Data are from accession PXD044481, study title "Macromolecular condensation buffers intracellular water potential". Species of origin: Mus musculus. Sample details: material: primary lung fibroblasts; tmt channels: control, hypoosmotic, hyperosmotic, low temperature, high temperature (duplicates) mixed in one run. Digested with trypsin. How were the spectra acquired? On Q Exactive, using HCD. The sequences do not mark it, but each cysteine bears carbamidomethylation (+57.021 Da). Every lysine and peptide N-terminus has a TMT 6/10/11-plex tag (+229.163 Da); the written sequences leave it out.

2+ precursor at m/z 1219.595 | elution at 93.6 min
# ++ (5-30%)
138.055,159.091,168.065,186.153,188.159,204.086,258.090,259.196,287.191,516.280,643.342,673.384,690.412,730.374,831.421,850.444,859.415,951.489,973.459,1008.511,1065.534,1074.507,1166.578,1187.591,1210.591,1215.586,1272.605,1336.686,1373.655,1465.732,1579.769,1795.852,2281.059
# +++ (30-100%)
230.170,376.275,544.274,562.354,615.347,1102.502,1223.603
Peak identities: 230.17: intact tag; 376.28: y1+; 1102.50: b8+; 1223.60: y9+; 562.35: y2+; 615.35: a4+; 544.27: b3+; 643.34: b4+; 287.19: b1+; 1215.59: b9+; 1065.53: y7+; 859.42: b6+; 973.46: b7+; 730.37: b5+; 1336.69: y10+; 850.44: y4+; 1074.51: a8+; 516.28: a3+; 1795.85: y14+; 690.41: y3+; 1166.58: y8+; 831.42: a6+; 1008.51: y6+; 259.20: a1+; 1272.61: b10+; 1579.77: y12+; 258.09: internal PC; 1210.59: precursor-H2O++; 1187.59: a9+; 951.49: y5+; 673.38: y3-NH3+; 1373.66: b11+; 1465.73: y11+; 159.09: W immonium
Candidate sequences:
* GPCVSENEIGTGGTCQWK: 99%
Formula: C97[13C]8H166N26[15N]2O34S2
Calculated monoisotopic mass: 2437.1772 Da
Matched intensity: 92%
Backbone bonds with an ion: 16 of 17
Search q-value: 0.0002
From protein: Protein transport protein Sec23A (Sec23a, Q01405)
Protein positions: 430-447
Observed mass: 2437.175 Da
Stretches of unproven order: P2-C3